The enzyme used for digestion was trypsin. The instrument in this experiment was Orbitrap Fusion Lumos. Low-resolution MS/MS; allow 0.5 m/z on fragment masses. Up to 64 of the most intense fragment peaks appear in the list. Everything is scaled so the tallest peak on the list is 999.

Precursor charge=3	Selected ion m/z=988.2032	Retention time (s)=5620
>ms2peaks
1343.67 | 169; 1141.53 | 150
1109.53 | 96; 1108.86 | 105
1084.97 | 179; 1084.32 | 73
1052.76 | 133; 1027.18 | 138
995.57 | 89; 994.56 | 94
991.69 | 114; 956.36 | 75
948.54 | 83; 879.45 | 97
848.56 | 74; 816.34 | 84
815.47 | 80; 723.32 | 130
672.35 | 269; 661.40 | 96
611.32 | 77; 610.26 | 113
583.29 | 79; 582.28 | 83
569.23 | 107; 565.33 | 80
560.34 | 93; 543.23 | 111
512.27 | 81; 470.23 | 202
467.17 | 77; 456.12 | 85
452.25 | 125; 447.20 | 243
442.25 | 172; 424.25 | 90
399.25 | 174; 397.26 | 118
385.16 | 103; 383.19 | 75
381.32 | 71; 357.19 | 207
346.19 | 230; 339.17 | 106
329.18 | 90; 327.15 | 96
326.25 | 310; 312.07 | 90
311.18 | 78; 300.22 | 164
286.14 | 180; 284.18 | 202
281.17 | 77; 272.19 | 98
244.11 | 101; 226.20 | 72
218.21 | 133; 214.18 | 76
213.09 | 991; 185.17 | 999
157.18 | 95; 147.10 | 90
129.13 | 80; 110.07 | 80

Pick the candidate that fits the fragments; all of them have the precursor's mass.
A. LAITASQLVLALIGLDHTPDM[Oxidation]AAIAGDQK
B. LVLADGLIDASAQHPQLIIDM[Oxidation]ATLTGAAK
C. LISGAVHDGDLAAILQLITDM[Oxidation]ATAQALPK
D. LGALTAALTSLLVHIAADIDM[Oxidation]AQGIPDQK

B. Matches (b and y ions) = 5 for A, 22 for B, 9 for C and 5 for D.

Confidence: 0.99
What each peak is:
| m/z | ion |
|---|---|
| 185.17 | a2 |
| 213.09 | b2 |
| 326.25 | b3 |
| 447.20 | y5 |
| 346.19 | y4 |
| 1084.97 | y21++ |
| 1141.53 | y22++ |
| 1027.18 | y20++ |
| 218.21 | y2 |
| 397.26 | b4 |
| 991.69 | y19++ |
| 569.23 | b6 |
| 272.19 | y3-NH3 |
| 879.45 | y9 |
| 661.40 | y7 |
| 994.56 | y10 |
| 560.34 | y6 |
| 147.10 | y1 |
| 329.18 | y4-NH3 |
| 512.27 | b5 |
| 129.13 | y1-H2O |
| 110.07 | Imm-H |
| 815.47 | b16++ |
| 281.17 | y6++ |
| 848.56 | y16++ |